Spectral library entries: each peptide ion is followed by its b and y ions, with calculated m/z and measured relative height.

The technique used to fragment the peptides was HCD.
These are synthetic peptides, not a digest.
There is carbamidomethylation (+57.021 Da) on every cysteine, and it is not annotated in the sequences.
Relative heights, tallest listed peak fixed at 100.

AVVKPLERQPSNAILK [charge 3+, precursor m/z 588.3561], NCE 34
147.113=23 <y1>
171.113=27 <b2>
187.144=1 <y3(2+)>
260.197=21 <y2>
270.181=6 <b3>
373.281=3 <y3>
444.318=1 <y4>
447.282=1 <b8(2+)>
511.311=2 <b9(2+)>
513.806=2 <y9(2+)>
578.328=1 <y10(2+)>
603.354=2 <b11(2+)>
634.870=4 <y11(2+)>
660.375=15 <b12(2+)>
683.396=100 <y12(2+)>
695.894=28 <b13(2+)>
737.456=1 <b7>
742.446=3 <y7>
747.444=27 <y13(2+)>
752.436=9 <b14(2+)>
796.978=26 <y14(2+)>
808.978=2 <b15(2+)>
870.504=1 <y8>
1026.605=1 <y9>
1155.648=1 <y10>
1365.785=3 <y12>
1390.780=1 <b13>

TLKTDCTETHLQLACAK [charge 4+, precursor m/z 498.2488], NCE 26
147.113=5 <y1>
215.139=11 <b2>
218.150=2 <y2>
280.158=2 <b5(2+)>
281.655=1 <y5(2+)>
314.173=7 <y8(3+)>
343.234=1 <b3>
345.684=1 <y6(2+)>
360.173=3 <b6(2+)>
378.181=4 <y3>
402.226=3 <y7(2+)>
410.697=1 <b7(2+)>
449.218=9 <y4>
470.755=6 <y8(2+)>
475.218=1 <b8(2+)>
476.898=1 <b12(3+)>
477.895=3 <y12(3+)>
521.279=25 <y9(2+)>
559.309=6 <b5>
562.302=9 <y5>
585.800=21 <y10(2+)>
592.619=100 <y15(3+)>
594.272=2 <b10(2+)>
630.313=54 <y16(3+)>
636.324=32 <y11(2+)>
690.360=11 <y6>
714.843=2 <b12(2+)>
716.340=10 <y12(2+)>
719.339=4 <b6>
773.853=5 <y13(2+)>
803.444=7 <y7>
820.387=1 <b7>
824.377=18 <y14(2+)>
940.503=1 <y8>
1041.551=1 <y9>

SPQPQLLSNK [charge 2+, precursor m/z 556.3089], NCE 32
147.113=6 <y1>
185.092=19 <b2>
261.156=7 <y2>
313.151=16 <b3>
348.188=23 <y3>
351.711=1 <y6(2+)>
400.237=8 <y7(2+)>
410.203=1 <b4>
461.272=16 <y4>
464.267=1 <y8(2+)>
512.793=12 <y9(2+)>
538.262=2 <b5>
574.356=12 <y5>
651.346=3 <b6>
702.414=5 <y6>
764.430=5 <b7>
799.467=100 <y7>
851.462=1 <b8>
927.526=6 <y8>
965.505=1 <b9>
1024.579=1 <y9>

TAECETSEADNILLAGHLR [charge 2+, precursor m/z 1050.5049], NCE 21
175.119=38 <y1>
482.283=100 <y4>
553.320=95 <y5>
666.405=40 <y6>
779.489=69 <y7>
899.941=39 <y16(2+)>
908.330=35 <b8>
964.463=47 <y17(2+)>
1006.616=46 <y9>
1121.643=46 <y10>
1192.680=36 <y11>
1408.754=49 <y13>
1509.802=39 <y14>
1925.891=35 <b18>

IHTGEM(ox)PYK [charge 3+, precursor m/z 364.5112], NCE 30
147.113=48 <y1>
204.118=17 <y3(2+)>
251.150=81 <b2>
269.635=12 <b5(2+)>
277.636=1 <y4(2+)>
310.176=67 <y2>
352.198=15 <b3>
370.668=5 <y6(2+)>
407.229=100 <y3>
409.219=16 <b4>
538.262=92 <b5>
554.264=3 <y4>
685.297=3 <b6>